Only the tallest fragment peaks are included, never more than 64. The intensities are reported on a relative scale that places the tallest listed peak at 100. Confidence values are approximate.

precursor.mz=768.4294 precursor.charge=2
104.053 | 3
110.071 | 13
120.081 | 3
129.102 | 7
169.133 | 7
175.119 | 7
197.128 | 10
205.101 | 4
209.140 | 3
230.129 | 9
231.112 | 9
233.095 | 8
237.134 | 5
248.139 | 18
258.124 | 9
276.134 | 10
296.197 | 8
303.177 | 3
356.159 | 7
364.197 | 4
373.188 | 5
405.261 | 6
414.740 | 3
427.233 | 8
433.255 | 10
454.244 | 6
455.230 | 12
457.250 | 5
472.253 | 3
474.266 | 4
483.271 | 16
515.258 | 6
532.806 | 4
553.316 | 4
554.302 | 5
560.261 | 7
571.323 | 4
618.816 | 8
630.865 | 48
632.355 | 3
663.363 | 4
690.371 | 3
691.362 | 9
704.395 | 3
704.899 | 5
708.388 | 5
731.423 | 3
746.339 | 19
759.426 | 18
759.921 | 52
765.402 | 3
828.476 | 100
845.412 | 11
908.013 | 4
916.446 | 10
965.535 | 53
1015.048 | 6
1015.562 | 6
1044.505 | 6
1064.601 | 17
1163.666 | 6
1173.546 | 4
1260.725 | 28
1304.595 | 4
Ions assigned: 175.119 (y1 +R); 632.355 (y6); 731.423 (y7 +V); 828.476 (y8 +P); 414.740 (y8^2+); 965.535 (y9 +H); 483.271 (y9^2+); 1064.601 (y10 +V); 532.806 (y10^2+); 1163.666 (y11 +V); 1260.725 (y12 +P); 630.865 (y12^2+); 704.395 (y13^2+ +F); 276.134 (b2 +QF); 373.188 (b3 +P); 472.253 (b4 +V); 571.323 (b5 +V); 708.388 (b6 +H); 258.124 (b2-H2O); 356.159 (b3-NH3); 454.244 (b4-H2O); 455.230 (b4-NH3); 553.316 (b5-H2O); 554.302 (b5-NH3); 690.371 (b6-H2O); 691.362 (b6-NH3); 248.139 (a2); 759.426 (precursor-H2O^2+); 759.921 (precursor-NH3^2+); 169.133 (int(PV-CO)); 197.128 (int(PV)); 209.140 (int(VH-CO)); 237.134 (int(VH)); 296.197 (int(PVV)); 433.255 (int(PVVH)); 110.071 (immonium H); 120.081 (immonium F); 704.899 (y13^2+ M+1)
Likeliest peptide: QFPVVHPVCAVALR
Conf.: 0.99
Monoisotopic mass: 1534.8442 Da
Mass error: +0.0 ppm
Explained intensity: 76%
Protein: Uncharacterized protein (Amuc_0362, B2UMZ5)
Organism: Akkermansia muciniphila
Neutral mass: 1534.844 Da
Stretches of unproven order: C9-L13
Probable second peptide in the scan: TMMEQAVWCPANR, charge 2, m/z 768.84; its peaks: 233.095 (b2); 457.250 (y4); 560.261 (y5); 746.339 (y6); 845.412 (y7); 916.446 (y8); 1044.505 (y9); 1173.546 (y10); 1304.595 (y11)

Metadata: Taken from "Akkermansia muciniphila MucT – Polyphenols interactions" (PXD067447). The biological source of the sample is Akkermansia muciniphila ATCC BAA-835. The sample: strain: MucT (ATCC BAA-835); material: cells; medium: basal medium; treatment: vehicle control; time: 21 h. enzyme=trypsin. Note that the data were acquired on Orbitrap Exploris 480 with HCD fragmentation.